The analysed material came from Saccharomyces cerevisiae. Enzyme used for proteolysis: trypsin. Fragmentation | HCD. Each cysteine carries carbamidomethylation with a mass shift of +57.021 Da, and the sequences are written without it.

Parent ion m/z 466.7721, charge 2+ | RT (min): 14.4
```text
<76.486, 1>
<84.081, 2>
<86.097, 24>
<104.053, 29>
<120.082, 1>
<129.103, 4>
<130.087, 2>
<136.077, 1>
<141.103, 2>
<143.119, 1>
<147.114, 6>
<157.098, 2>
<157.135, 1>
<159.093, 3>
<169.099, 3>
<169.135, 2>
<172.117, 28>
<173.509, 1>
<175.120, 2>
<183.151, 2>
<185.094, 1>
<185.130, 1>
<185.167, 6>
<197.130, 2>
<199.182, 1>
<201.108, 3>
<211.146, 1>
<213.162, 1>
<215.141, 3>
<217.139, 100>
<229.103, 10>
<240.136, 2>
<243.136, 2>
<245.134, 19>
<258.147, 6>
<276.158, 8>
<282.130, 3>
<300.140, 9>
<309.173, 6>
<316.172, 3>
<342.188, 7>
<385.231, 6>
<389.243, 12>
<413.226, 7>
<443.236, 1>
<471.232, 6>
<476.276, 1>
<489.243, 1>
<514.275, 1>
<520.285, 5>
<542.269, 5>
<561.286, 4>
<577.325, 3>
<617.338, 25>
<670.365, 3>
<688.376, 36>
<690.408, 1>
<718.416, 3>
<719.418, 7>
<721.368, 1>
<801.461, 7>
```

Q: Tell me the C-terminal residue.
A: Lysine, symbol K.

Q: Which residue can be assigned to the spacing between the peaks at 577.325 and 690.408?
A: gap=113.083; residue=leucine or isoleucine (L/I); residue mass=113.084

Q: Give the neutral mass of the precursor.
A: By the relation M = (m/z − 1.00728) × 2, M is 931.530 Da.

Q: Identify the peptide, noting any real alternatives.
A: ELITSLEK
Estimated confidence: 0.99

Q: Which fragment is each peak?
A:
147.114,y1
276.158,y2
389.243,y3
476.276,y4
577.325,y5
690.408,y6
243.136,b2
129.103,y1-H2O
130.087,y1-NH3
258.147,y2-H2O
215.141,a2
84.081,imm K-NH3
86.097,imm L/I

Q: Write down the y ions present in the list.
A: y1, y2, y3, y4, y5 and y6.